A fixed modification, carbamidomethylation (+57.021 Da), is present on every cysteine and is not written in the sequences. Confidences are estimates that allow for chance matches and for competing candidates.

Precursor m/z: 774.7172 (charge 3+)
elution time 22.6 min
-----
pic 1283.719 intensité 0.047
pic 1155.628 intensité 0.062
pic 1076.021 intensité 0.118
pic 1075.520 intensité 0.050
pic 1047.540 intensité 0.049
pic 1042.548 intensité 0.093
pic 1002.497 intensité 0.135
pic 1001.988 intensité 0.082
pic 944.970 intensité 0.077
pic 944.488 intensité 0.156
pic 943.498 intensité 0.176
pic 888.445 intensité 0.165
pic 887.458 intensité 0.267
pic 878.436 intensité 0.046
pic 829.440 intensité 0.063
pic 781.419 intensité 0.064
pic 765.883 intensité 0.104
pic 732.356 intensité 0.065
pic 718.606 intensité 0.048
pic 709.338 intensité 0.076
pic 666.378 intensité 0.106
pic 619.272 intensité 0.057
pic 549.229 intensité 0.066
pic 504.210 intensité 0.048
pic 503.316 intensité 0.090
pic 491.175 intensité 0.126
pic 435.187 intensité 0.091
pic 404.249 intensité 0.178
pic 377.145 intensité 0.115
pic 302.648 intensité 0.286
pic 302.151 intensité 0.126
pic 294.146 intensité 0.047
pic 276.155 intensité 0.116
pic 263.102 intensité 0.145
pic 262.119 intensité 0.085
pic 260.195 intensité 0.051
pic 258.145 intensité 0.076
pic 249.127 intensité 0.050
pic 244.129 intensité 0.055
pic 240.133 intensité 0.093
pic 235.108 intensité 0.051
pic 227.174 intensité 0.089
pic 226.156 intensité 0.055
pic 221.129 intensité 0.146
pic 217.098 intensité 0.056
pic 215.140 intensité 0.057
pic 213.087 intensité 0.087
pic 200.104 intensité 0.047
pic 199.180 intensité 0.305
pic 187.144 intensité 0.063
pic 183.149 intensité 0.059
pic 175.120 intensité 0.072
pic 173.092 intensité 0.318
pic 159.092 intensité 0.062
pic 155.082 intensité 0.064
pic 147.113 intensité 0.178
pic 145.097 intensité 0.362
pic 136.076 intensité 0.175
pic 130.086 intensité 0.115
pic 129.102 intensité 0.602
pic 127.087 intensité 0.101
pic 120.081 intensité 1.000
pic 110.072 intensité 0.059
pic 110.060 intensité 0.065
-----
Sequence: ATFDNPDYDKLVNYYVKEK (prob. 99%)
PTMs: none
Theoretical neutral mass: 2321.1216 Da
Share of listed intensity explained: 70%
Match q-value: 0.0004
Protein: Sedoheptulose-1,7-bisphosphatase, chloroplastic (LOC100828873, I1HTG2)
Residues: 265-283
Neutral mass: 2321.130 Da
Order not shown by the fragments: A1-T2, P6-D7, Y8-D9
Ion assignments:
  120.081 imm F
  129.102 y1-H2O
  130.086 y1-NH3
  136.076 imm Y
  145.097 a2
  147.113 y1
  155.082 b2-H2O
  173.092 b2
  213.087 internal-PD
  235.108 internal-FD-CO
  244.129 internal-DK
  258.145 y2-H2O
  263.102 internal-FD
  276.155 y2
  302.151 b3-H2O
  377.145 internal-FDN
  404.249 y3
  435.187 b4
  491.175 internal-PDYD
  503.316 y4
  549.229 b5
  619.272 internal-PDYDK
  666.378 y5
  732.356 internal-PDYDKL
  781.419 y12++
  829.440 y6
  878.436 y14-H2O++
  887.458 y14++
  943.498 y7
  944.488 y15++
  1001.988 y16++
  1002.497 y16++ iso1
  1042.548 y8
  1075.520 y17++
  1076.021 y17++ iso1
  1155.628 y9
  1283.719 y10

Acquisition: The origin of the sample is Brachypodium distachyon. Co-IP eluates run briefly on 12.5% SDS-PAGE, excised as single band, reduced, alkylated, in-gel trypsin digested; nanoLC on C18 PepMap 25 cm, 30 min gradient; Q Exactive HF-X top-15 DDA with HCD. Sample conditions: material: leaf; health: healthy; extract: co-immunoprecipitation eluate, in-gel trypsin digest. Proteolytic enzyme: trypsin. Fragmentation was done with HCD.